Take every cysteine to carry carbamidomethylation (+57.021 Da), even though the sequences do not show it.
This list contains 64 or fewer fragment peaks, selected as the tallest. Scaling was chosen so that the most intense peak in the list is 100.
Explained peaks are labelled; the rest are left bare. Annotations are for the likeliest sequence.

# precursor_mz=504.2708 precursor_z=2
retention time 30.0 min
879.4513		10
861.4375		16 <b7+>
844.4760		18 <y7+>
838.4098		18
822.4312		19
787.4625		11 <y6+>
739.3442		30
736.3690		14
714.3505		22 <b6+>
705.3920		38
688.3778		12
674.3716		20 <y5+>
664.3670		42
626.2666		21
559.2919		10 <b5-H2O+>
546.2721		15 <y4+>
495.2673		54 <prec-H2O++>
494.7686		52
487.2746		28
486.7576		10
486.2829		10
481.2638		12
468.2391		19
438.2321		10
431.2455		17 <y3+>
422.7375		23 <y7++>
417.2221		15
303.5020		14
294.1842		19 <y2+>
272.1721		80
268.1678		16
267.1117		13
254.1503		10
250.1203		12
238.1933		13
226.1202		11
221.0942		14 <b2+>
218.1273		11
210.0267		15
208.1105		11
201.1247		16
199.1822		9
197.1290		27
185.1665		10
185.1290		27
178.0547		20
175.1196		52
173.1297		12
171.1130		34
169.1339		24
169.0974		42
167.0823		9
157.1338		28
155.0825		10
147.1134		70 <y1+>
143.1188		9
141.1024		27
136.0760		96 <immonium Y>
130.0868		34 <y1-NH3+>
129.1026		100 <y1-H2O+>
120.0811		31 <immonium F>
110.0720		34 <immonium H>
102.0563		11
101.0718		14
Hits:
1) YGLKDHFK: 0.99
Modified residues: none
Monoisotopic mass: 1006.5236 Da
Mass error: +3.4 ppm
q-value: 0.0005
Protein match: Xylose isomerase (xylA, A0ABT6TN86)

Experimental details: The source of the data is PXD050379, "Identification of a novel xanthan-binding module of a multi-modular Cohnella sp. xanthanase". Source species: Cohnella sp. A xanthan-degrading Cohnella sp. isolate from spoiled food thickener was grown on LB, glucose mineral medium or xanthan mineral medium. Culture supernatant secretomes (three biological replicates per medium) were compared by label-free proteomics to find xanthan-induced enzymes, leading to the xanthanase CspXan9 and its novel CBM66 xanthan-binding module. Conditions of this sample: strain: 56 VKM B-36720; genome: JAZDQE000000000; material: culture supernatant (secretome); extract: in-gel tryptic digest. Protein digestion was performed with trypsin. Recorded with HCD fragmentation (instrument: Q Exactive HF).